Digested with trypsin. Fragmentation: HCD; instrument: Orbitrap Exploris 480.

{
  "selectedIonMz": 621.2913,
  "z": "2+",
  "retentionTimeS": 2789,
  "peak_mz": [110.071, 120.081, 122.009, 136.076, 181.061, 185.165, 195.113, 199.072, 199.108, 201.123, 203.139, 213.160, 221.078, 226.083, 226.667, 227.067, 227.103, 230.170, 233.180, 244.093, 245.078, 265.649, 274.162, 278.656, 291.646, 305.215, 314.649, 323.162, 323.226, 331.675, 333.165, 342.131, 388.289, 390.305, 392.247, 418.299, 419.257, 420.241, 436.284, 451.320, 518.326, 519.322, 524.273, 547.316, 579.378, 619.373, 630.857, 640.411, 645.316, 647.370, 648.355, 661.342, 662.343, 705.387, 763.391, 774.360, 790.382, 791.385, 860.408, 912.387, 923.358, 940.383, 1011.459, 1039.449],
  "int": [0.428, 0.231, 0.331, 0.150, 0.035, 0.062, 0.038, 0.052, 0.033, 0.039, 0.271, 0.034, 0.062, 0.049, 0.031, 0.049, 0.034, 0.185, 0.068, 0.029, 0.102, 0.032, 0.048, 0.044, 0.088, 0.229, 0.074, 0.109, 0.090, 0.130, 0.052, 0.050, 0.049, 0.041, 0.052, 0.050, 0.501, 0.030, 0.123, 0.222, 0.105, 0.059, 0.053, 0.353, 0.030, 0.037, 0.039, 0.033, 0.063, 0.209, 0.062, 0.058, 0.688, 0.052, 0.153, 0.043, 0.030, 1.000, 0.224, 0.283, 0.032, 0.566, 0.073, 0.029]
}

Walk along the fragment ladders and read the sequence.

Precursor (2+) at m/z 621.2913: neutral mass 1240.568 Da.

b-ion ladder, read starting at the N-terminus, from a single proton (1.007):
b1 419.257: +418.250 = N with the terminal +304.21
b2 547.316: +128.059 = Q
b3 662.343: +115.027 = D
b4 791.385: +129.042 = E
b5 940.383: +148.998 = C(+45.99)
b6 1039.449: +99.066 = V
Gap from the last b ion to MH+ - H2O: 184.12 = maybe A + L/I; order not shown

These singly charged ions give only part of the sequence: [TMTpro]-NQDEC[Methylthio]V[184.12 Da].

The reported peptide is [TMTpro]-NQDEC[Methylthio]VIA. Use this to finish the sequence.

184.12 Da is IA, whose residues add up to 184.121.
Whole peptide: calculated 1240.575 Da, measured 1240.568.

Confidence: near certain, 98%
Marked peaks: b4 791.385; b3 662.343; b5 940.383; b1 419.257; b2 547.316; a5 912.387; y2 203.139; tag ion 305.215; a4 763.391; int. DE 245.078; a6 1011.459; b3-NH3 645.316; int. VI-CO 185.165; a2 519.322; int. DE-H2O 227.067; b4-NH3 774.360; int. VI 213.160; b5-NH3 923.358; b6 1039.449; int. QD 244.093